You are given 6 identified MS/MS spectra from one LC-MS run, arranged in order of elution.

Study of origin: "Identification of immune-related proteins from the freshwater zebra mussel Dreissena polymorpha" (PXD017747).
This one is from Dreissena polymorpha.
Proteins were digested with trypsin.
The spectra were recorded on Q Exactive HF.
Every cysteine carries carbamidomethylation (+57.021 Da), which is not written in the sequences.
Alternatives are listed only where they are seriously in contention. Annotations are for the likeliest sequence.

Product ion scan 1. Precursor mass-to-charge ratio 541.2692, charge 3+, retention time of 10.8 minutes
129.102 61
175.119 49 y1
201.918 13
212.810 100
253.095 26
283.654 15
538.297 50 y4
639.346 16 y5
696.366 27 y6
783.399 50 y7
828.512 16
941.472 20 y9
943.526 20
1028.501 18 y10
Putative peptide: KAQEHSGTSGTTYVR
Confidence: 0.99
Protein match: Uncharacterized protein (DPMN_161497, A0A9D4ET55)

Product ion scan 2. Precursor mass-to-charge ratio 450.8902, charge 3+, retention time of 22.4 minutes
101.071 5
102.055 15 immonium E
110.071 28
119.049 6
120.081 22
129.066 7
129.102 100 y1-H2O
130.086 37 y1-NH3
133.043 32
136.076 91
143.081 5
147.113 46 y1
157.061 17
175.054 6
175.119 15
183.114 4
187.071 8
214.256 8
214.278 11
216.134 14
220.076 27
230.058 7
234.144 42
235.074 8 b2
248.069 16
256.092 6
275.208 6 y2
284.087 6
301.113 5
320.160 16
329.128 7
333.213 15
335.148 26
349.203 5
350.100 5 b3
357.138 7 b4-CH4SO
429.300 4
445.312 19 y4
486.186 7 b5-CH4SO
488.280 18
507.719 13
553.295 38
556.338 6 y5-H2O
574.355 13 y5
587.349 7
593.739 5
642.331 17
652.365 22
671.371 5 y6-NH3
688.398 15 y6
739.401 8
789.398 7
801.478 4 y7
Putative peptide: M[+15.9949]SDAEINEGLKK
Confidence: 0.99
Protein match: non-specific serine/threonine protein kinase (DPMN_004239, A0A9D4MPZ4)
Likely also present: CSVGYVSK [z=2] - y2 (234.144), b2 (248.069), y3 (333.213), y5 (553.295), y6 (652.365), y7 (739.401)

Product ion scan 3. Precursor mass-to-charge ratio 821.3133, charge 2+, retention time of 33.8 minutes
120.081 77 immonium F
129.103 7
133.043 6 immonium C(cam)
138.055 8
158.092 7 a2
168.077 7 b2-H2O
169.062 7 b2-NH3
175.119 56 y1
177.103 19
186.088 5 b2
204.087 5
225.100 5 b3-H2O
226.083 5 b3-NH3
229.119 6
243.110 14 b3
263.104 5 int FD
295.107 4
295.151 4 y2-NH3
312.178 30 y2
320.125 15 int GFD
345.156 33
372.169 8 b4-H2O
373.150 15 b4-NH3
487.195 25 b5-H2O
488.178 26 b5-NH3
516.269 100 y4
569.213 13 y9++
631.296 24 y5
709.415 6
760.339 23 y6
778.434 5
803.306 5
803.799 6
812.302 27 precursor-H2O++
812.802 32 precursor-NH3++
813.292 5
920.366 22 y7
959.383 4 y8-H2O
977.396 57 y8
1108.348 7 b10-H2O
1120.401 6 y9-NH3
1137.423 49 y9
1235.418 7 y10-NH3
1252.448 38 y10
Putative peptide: QGGFDCGCEDGFHR
Confidence: 0.99
Protein match: EGF-like domain-containing protein (DPMN_004896, A0A9D4MSG1)

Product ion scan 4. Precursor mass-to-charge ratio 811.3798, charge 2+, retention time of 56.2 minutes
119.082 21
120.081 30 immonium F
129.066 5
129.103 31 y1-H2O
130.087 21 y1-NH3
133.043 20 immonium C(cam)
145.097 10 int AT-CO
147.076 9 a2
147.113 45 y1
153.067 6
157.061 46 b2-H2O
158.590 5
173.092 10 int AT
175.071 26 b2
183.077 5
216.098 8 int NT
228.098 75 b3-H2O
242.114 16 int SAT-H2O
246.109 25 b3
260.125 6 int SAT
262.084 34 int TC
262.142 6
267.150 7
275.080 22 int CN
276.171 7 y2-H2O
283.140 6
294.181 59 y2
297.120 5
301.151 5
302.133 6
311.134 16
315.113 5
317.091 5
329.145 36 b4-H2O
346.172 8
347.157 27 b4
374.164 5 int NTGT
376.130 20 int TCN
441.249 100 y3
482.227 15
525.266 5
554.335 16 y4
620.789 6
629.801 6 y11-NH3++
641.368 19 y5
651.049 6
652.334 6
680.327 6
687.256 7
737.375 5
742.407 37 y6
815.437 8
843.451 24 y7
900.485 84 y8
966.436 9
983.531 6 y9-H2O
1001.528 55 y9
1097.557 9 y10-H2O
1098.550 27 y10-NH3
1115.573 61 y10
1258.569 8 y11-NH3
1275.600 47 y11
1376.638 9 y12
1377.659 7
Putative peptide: SSATCNTGTTSIFFK
Confidence: 0.99

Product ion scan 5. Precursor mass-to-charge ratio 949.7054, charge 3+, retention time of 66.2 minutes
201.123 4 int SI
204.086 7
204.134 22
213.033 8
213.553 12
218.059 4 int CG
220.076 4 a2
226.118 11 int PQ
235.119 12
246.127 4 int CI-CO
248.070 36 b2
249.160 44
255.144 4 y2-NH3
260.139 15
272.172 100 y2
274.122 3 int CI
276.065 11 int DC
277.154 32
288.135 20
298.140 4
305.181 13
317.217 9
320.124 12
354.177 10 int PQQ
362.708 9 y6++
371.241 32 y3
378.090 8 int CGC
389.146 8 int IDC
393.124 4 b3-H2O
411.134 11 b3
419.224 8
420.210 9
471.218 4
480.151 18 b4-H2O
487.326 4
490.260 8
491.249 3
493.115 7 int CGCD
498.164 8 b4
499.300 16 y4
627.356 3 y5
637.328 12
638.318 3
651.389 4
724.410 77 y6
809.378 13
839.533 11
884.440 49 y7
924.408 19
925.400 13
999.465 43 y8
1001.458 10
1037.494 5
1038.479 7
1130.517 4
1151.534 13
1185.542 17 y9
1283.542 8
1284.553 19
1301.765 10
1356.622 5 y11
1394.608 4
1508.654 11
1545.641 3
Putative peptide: SCYSIDCICGCDGNWDCPQQVPR
Confidence: 0.99
Protein match: Uncharacterized protein (DPMN_031324, A0A9D4RH80)

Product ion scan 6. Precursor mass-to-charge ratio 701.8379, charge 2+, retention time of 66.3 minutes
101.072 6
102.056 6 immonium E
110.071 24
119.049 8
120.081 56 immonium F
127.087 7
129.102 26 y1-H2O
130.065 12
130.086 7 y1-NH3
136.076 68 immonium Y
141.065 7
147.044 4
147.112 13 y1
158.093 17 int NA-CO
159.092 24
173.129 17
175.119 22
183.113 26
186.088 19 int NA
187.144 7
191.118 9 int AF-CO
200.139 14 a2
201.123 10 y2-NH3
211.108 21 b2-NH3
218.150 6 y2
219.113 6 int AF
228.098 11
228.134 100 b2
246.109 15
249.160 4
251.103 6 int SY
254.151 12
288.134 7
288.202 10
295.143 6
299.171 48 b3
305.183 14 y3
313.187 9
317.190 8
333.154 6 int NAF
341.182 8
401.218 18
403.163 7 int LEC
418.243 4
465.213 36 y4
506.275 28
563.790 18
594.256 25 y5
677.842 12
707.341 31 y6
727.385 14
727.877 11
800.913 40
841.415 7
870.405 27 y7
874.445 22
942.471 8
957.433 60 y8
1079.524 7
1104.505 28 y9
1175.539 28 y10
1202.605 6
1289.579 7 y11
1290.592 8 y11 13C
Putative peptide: INAFSYLECSAK
Confidence: 0.99